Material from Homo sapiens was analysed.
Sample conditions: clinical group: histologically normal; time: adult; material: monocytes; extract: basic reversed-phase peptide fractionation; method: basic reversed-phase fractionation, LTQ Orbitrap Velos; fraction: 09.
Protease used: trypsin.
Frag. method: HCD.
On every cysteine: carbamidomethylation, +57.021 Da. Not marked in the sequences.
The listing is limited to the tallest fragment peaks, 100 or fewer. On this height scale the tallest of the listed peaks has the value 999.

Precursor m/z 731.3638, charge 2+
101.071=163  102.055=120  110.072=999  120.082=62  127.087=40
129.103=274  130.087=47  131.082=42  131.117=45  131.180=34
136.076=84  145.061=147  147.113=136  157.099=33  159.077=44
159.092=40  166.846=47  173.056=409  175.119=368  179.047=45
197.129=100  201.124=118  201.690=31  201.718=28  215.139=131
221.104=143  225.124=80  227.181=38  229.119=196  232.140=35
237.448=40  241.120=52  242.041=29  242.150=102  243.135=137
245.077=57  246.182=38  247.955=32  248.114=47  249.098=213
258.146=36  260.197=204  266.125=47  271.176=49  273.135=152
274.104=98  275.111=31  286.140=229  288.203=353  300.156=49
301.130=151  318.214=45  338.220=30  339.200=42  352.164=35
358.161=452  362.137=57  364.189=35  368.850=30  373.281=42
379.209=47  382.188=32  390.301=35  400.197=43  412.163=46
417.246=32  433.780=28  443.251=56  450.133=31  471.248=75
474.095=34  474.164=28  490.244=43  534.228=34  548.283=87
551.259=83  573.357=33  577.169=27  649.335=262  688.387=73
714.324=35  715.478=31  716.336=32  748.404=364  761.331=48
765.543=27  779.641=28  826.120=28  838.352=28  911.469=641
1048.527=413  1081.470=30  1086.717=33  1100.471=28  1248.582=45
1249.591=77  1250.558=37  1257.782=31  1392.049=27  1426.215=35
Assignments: 175.119 -> y1; 288.203 -> y2; 417.246 -> y3; 548.283 -> y4; 649.335 -> y5; 748.404 -> y6; 911.469 -> y7; 1048.527 -> y8; 173.056 -> b1; 286.140 -> b2; 551.259 -> b4; 714.324 -> b5; 271.176 -> y2-17; 534.228 -> b4-17; 145.061 -> a1; 258.146 -> a2; 201.124 -> VT internal; 215.139 -> EL-28 internal; 225.124 -> EL-18 internal; 242.150 -> LQ internal; 243.135 -> EL internal; 266.125 -> QH internal; 273.135 -> HY-28 internal; 301.130 -> HY internal; 362.137 -> TME internal; 364.189 -> YVT internal; 379.209 -> LQH internal; 400.197 -> HYV internal; 101.071 -> imm(Q); 102.055 -> imm(E); 110.072 -> imm(H); 136.076 -> imm(Y)
Peptide matches:
#1 [Carbamyl]-ELQHYVTMELR, 99%
Elemental formula: C63H100N18O20S | Error: +3.3 ppm | Backbone bonds with an ion: 10 of 10 | Protein: Serine/threonine-protein kinase mTOR (MTOR, P42345) | Protein positions: 43-53 | Protein's organism: Homo sapiens | Observed mass: 1460.713 Da